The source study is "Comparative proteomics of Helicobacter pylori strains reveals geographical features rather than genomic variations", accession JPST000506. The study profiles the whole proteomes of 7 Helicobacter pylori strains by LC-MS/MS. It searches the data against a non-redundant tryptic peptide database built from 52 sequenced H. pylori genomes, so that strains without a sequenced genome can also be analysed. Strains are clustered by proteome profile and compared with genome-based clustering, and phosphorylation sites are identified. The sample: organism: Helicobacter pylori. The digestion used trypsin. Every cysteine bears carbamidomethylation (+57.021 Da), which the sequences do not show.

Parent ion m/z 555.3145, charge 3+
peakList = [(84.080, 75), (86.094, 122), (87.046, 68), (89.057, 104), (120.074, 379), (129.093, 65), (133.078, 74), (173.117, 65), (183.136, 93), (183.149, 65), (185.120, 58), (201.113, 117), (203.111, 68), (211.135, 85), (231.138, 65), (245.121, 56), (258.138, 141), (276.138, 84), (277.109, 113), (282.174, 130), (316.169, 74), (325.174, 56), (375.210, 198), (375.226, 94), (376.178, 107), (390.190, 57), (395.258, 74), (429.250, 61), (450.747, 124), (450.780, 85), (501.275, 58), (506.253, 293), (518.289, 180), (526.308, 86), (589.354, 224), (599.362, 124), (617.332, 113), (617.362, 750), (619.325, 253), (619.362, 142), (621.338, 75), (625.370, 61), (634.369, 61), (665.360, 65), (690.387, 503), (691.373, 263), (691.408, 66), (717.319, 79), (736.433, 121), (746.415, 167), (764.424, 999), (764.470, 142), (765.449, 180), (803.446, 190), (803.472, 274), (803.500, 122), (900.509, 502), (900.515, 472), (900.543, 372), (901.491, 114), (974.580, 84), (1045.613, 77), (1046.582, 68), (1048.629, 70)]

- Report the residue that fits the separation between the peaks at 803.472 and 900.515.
  The step is 97.043; proline (P) has residue mass 97.053 and matches it.

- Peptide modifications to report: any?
  The answer is no.

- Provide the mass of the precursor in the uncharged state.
  Mass (neutral) 1662.922 Da, computed as (m/z − 1.00728) × 3.

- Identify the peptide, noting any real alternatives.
  KLFEVFPLALMVEK
Assignment confidence: 99%
Not ruled out: none in contention

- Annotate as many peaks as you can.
  84.08 imm K-NH3, 86.09 imm L/I, 245.12 y4-NH3^2+, 316.17 int. ALM, 375.23 y3, 429.25 int. FPLA, 501.28 b4-NH3, 518.29 b4, 526.31 int. PLALM, 599.36 b5-H2O, 617.36 b5, 690.39 y6, 746.42 b6-H2O, 764.42 b6, 803.47 y7, 900.52 y8, 974.58 b8, 1045.61 b9

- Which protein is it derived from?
  Fructose-1,6-bisphosphatase class 1 (fbp, O25936, Helicobacter pylori), residues 229 to 242.

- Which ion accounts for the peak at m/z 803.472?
  mz=803.472; ion=y7; description=the last 7 residues (LALMVEK), charge 1+

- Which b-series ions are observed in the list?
  b4, b5, b6, b8 and b9.